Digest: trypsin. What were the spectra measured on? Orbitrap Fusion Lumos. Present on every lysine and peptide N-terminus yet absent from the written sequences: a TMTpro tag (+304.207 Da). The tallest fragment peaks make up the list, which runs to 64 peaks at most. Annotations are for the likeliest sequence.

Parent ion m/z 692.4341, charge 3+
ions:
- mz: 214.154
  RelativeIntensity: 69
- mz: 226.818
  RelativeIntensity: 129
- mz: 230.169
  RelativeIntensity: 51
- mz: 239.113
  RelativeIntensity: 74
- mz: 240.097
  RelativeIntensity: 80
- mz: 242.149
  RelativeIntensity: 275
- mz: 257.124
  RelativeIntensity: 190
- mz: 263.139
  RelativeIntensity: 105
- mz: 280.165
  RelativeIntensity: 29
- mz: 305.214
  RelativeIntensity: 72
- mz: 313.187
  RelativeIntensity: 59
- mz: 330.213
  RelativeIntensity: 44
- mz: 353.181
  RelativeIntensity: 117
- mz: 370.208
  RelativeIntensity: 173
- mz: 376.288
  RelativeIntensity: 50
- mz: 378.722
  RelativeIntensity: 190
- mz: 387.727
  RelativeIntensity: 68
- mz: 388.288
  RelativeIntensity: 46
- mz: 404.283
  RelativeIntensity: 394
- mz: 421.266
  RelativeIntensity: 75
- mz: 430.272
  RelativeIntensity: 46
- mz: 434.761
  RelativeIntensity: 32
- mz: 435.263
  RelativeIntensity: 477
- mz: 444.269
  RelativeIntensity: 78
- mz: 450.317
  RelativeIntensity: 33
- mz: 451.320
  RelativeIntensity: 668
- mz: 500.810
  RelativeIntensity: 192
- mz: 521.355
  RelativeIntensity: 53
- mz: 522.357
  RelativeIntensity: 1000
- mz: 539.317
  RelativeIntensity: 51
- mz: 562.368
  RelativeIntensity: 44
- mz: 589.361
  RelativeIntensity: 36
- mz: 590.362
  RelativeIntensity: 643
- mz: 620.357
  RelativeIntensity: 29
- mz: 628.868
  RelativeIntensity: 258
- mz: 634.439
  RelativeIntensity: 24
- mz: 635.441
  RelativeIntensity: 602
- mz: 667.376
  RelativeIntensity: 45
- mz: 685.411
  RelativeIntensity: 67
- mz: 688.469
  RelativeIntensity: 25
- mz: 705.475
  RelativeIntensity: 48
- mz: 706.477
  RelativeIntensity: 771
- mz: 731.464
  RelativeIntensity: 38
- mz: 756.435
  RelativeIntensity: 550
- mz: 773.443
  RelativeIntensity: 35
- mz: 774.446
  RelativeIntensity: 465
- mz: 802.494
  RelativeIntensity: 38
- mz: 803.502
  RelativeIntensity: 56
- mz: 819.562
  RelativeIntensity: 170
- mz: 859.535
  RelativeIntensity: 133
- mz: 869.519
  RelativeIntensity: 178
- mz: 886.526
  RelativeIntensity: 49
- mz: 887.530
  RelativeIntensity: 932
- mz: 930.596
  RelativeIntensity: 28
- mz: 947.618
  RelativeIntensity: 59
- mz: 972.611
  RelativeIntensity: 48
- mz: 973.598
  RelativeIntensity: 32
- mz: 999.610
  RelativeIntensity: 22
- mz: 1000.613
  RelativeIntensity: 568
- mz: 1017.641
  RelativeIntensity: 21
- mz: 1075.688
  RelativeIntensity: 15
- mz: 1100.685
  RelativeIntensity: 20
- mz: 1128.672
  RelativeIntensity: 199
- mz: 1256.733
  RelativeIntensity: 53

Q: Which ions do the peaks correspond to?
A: 451.320 y1, 522.357 y2, 635.441 y3, 706.477 y4, 819.562 y5, 947.618 y6, 1075.688 y7, 404.283 b1, 590.362 b2, 774.446 b4, 887.530 b5, 1000.613 b6, 1128.672 b7, 1256.733 b8, 688.469 y4-H2O, 930.596 y6-NH3, 756.435 b4-H2O, 869.519 b5-H2O, 376.288 a1, 562.368 a2, 859.535 a5, 1100.685 a7, 214.154 internal LQ-CO, 242.149 internal LQ, 257.124 internal QQ, 313.187 internal QIA, 370.208 internal LQQ, 539.317 internal PSILQ, 667.376 internal PSILQQ, 305.214 tag ion

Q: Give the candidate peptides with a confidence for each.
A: VWPSILQQIAIAK [0.99]

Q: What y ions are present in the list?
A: y1, y2, y3, y4, y5, y6 and y7.

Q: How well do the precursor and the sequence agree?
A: By calculation the m/z is 692.4339, which means an error of +0.2 ppm.

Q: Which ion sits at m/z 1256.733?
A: It is b8 at m/z 1256.733: the first 8 residues (VWPSILQQ), charge 1+.